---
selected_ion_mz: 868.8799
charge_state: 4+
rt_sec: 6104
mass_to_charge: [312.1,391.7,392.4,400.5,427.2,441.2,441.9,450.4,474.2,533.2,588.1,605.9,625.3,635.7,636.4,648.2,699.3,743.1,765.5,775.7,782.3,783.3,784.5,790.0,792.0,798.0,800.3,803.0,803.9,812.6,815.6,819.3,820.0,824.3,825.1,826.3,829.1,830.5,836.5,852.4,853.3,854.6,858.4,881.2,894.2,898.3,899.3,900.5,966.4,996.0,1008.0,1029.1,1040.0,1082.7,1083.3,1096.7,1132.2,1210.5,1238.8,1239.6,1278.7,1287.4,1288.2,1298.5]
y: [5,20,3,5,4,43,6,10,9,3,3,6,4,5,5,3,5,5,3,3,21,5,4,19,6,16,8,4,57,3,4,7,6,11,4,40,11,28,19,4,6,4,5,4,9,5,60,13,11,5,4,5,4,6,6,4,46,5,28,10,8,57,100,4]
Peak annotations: {"533.2": "y4", "648.2": "y5 +D", "894.2": "y7 +DM", "790.0": "y13^2+", "966.4": "y16^2+ +GES[+79.9663]", "1040.0": "y17^2+ +F", "1132.2": "y19^2+ +PS", "1287.4": "y22^2+ +PDV", "474.2": "b2 +[+229.1629]-DE", "699.3": "b4 +PQ", "800.3": "b5 +T", "899.3": "b6 +V", "450.4": "b6^2+", "1210.5": "b9 +PDV", "824.3": "y14-H3PO4^2+", "782.3": "b5-H2O", "996.0": "b17-H3PO4^2+", "1298.5": "b22-H3PO4^2+", "1238.8": "y21^2+ or y22-H3PO4^2+", "900.5": "b6 isotope"}
ID: [+229.1629]-DEPQTVPDVPSFGES[+79.9663]PPLS[+79.9663]PIDMDTQER
Reliability: fairly confident, 95%
Chemical formula: C140[13C]4H225N34[15N]O58P2S
Theoretical neutral mass: 3471.5033 Da
Intensity explained: 40%
Cleavages seen: 11 of 27
From protein: Transcription factor JunD (JUND, P17535)
Position in protein: 241-268
Residues the ladder does not order: D1-E2, P3-Q4, P7-V9, P10-S11, G13-S15, P16-I21, D22-M23, T25-R28

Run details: This sample is of Homo sapiens origin. Conditions of this sample: strain: HEK293T; material: cells; extract: phosphopeptide enrichment (Fe-NTA); fraction: 3. Proteins were digested with trypsin. Spectra were recorded on Orbitrap Fusion Lumos using CID fragmentation. Fragment tolerance: 0.5 m/z.